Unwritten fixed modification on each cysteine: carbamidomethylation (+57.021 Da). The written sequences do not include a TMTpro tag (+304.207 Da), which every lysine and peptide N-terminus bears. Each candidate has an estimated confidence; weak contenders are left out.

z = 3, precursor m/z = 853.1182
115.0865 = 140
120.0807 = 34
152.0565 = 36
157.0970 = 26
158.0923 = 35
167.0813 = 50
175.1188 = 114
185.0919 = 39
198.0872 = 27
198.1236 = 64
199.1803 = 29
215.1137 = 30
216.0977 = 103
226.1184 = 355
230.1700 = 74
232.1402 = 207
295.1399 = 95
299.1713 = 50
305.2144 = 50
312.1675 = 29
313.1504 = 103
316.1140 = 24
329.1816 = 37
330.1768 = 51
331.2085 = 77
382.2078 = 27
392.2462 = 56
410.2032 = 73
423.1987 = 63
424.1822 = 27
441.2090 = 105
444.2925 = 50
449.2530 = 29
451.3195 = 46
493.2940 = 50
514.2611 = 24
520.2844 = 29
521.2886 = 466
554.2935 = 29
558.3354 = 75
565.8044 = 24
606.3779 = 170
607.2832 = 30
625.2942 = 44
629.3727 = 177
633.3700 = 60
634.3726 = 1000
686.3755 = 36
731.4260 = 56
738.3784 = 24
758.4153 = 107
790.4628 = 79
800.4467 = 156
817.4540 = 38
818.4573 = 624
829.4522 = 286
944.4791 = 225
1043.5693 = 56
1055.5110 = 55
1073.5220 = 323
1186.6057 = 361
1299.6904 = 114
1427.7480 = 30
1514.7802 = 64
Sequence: SEIPSPQSQLLEDAEANLVGR, probability 99%
Chemical formula: C103[13C]7H182N28[15N]2O39; Error: -1.1 ppm; Backbone bonds with an ion: 19 of 20; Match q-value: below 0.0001; Protein: Neurabin-1 (PPP1R9A, Q9ULJ8); Organism: Homo sapiens; Measured neutral mass: 2556.333 Da; Residues whose order the peaks leave open: P6-Q7
Ion assignments: {"internal VG": 157.0970, "y1-NH3": 158.0923, "internal PS-H2O": 167.0813, "y1": 175.1188, "internal PS": 185.0919, "internal QS-H2O": 198.0872, "internal PQ-CO": 198.1236, "y2-NH3": 215.1137, "internal QS": 216.0977, "internal PQ": 226.1184, "y2": 232.1402, "internal SPQ-H2O": 295.1399, "internal ANL": 299.1713, "intact tag": 305.2144, "internal SPQ": 313.1504, "internal EDA": 316.1140, "internal SQL": 329.1816, "y3": 331.2085, "b1": 392.2462, "internal PSPQ": 410.2032, "internal PQSQ": 441.2090, "y4": 444.2925, "a2": 493.2940, "b2": 521.2886, "internal PQSQL": 554.2935, "y5": 558.3354, "a3": 606.3779, "internal PSPQSQ": 625.2942, "y6": 629.3727, "b3": 634.3726, "b4": 731.4260, "y7": 758.4153, "a5": 790.4628, "b5-H2O": 800.4467, "b5": 818.4573, "y8": 829.4522, "y9": 944.4791, "b7": 1043.5693, "y10-H2O": 1055.5110, "y10": 1073.5220, "y11": 1186.6057, "y12": 1299.6904, "y13": 1427.7480, "y14": 1514.7802}

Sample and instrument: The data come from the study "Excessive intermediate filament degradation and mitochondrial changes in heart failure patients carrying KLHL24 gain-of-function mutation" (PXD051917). The sample comes from Homo sapiens. Digestion was done with trypsin. Recorded with HCD fragmentation (instrument: Orbitrap Exploris 480).